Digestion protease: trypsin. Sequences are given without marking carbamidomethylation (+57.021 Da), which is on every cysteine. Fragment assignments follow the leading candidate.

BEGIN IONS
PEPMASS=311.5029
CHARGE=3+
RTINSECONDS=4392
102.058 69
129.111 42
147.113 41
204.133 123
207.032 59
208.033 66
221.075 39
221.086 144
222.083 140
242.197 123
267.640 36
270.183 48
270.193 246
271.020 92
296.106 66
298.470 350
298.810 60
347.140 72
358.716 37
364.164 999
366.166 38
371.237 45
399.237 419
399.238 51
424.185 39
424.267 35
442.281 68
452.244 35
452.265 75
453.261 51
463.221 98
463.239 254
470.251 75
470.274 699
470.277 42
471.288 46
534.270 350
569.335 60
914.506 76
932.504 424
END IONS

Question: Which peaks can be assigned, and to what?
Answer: {"147.113": "y1", "204.133": "y2", "364.164": "y3", "463.239": "y4", "534.270": "y5", "267.640": "y5++", "270.193": "b2", "399.237": "b3", "470.274": "b4", "569.335": "b5", "347.140": "y3-NH3", "452.265": "b4-H2O", "129.111": "a1", "242.197": "a2", "371.237": "a3", "442.281": "a4", "932.504": "precursor"}

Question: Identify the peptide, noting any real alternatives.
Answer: RIEAVCGK
Reliability: 0.99

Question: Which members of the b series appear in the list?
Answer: b2, b3, b4 and b5.